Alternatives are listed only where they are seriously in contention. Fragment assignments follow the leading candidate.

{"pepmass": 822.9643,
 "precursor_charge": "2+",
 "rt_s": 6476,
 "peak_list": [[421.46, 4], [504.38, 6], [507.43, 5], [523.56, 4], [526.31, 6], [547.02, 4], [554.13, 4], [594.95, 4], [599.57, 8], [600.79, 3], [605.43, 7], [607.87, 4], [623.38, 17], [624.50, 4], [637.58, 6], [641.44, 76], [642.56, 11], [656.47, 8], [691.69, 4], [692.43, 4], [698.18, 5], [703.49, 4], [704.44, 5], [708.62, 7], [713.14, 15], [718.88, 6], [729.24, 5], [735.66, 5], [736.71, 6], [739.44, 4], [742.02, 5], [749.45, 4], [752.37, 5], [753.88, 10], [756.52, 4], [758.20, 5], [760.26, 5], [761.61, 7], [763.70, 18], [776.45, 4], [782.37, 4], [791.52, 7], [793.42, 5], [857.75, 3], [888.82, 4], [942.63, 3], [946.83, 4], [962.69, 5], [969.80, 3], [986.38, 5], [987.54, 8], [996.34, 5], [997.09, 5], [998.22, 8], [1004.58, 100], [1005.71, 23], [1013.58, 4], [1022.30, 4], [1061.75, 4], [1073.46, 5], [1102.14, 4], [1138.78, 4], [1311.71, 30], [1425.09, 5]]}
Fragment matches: 623.38 y6-H2O | 641.44 y6 | 642.56 y6 iso1 | 713.14 b13++ | 763.70 b14++ | 987.54 b9-NH3 | 1004.58 b9 | 1005.71 b9 iso1 | 1311.71 b12
Candidate: (carb)-ILGAKSDYLPPILTT (50%) / ILGAK(carb)SDYLPPILTT (35%)
Localization is not certain.

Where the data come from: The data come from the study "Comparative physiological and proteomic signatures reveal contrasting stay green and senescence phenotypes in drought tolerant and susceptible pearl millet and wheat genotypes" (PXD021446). Organisms in this study: Triticum aestivum and [Pennisetum] glaucum subsp. monodii. The sample: extract: total protein, SDS-PAGE pre-fractionated, in-gel tryptic digest. Proteolysis: trypsin. The mass spectrometer used was LTQ Orbitrap Elite, with CID as the fragmentation method. Fragment masses are of low resolution, good to about 0.5 m/z.